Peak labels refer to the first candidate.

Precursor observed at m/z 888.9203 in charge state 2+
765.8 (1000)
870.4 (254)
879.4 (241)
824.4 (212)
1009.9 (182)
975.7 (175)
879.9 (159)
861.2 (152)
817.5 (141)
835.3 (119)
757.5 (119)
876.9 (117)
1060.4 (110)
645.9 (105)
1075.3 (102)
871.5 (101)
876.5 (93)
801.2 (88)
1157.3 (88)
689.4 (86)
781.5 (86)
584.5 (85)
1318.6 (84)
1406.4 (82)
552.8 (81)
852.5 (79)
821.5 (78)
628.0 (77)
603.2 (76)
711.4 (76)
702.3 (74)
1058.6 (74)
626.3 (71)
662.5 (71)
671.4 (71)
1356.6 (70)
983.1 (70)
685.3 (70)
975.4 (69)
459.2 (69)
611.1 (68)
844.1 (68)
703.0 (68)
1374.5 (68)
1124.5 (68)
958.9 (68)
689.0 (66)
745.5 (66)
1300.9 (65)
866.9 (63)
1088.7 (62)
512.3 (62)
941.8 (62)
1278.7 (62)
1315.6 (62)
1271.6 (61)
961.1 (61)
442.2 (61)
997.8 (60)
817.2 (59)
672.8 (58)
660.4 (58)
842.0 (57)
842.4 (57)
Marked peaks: 817.5 (y_7) | 975.7 (y_9 +SA) | 1318.6 (y_12 +TEL) | 765.8 (y_14 2+ +PD) | 459.2 (b_4) | 870.4 (y_8-H2O) | 689.4 (y_6 or b_6) | 879.9 (p-H2O 2+)
Rank 1: FVPDTELSAQENAAER
Confidence in the match: very likely
Modifications: none | Elemental formula: C75H117N21O29 | Monoisotopic mass: 1775.8326 Da | Precursor mass error: -3.7 ppm | Intensity explained: 30% | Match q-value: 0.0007 | Residues whose order the peaks leave open: F1-V2, P3-D4, T5-L7, S8-A9, Q10-R16

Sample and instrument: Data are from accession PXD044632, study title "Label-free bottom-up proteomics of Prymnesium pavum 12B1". Sample from Prymnesium parvum. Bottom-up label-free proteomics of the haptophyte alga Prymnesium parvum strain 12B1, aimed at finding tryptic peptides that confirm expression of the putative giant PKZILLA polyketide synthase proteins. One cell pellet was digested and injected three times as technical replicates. Sample conditions: strain: 12B1; material: lyophilized cell pellet; extract: tryptic peptides (urea/SDS lysate). The enzyme used for digestion was trypsin. Spectra were recorded on Orbitrap Fusion using CID fragmentation. The fragment scans are low resolution (about ±0.5 m/z).